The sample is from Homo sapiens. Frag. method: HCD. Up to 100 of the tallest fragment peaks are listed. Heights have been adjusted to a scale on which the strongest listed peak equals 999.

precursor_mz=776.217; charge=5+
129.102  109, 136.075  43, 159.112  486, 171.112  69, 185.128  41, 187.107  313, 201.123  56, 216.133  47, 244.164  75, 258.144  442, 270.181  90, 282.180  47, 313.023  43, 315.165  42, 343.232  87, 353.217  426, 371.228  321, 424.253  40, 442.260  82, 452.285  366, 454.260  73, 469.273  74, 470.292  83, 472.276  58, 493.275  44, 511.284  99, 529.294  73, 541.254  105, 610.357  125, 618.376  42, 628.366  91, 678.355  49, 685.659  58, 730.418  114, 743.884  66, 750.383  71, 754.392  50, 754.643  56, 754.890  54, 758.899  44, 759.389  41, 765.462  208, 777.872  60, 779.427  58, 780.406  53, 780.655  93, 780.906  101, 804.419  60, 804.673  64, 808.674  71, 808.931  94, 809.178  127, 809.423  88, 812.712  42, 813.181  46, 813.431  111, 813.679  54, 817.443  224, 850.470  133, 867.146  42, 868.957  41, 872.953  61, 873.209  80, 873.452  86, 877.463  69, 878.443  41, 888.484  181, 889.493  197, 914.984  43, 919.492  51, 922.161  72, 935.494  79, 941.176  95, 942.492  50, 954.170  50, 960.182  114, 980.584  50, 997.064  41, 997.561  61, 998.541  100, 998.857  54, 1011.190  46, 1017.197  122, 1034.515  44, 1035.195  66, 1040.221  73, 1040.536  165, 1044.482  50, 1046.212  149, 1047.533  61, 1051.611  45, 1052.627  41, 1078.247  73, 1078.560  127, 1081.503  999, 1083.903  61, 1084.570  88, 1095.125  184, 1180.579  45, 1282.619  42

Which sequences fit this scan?
SVALTGVLSGNGGTNVNM[+15.9949]PVSKPTSWAAIASKPAKPQPK
Confidence: very high

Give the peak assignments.
244.164 y2
469.273 y4
765.462 y7
980.584 y9
1051.611 y10
618.376 y12^2+
889.493 y17^2+
997.064 y19^2+
1095.125 y21^2+
730.418 y21^3+
779.427 y22^3+
817.443 y23^3+
850.470 y24^3+
888.484 y25^3+
922.161 y26^3+
941.176 y27^3+
960.182 y28^3+
1017.197 y30^3+
1046.212 y31^3+
1083.903 y32^3+
187.107 b2
258.144 b3
371.228 b4
472.276 b5
529.294 b6
628.366 b7
129.102 y1-H2O
353.217 b4-H2O
454.260 b5-H2O
511.284 b6-H2O
610.357 b7-H2O
159.112 a2
343.232 a4
171.112 VA internal
185.128 AL internal
201.123 LS internal
216.133 SK internal
270.181 GVL internal
315.165 TNV internal
997.561 y19^2+ iso1

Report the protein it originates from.
YTH domain-containing family protein 1 (YTHDF1, Q9BYJ9), residues 209 to 247.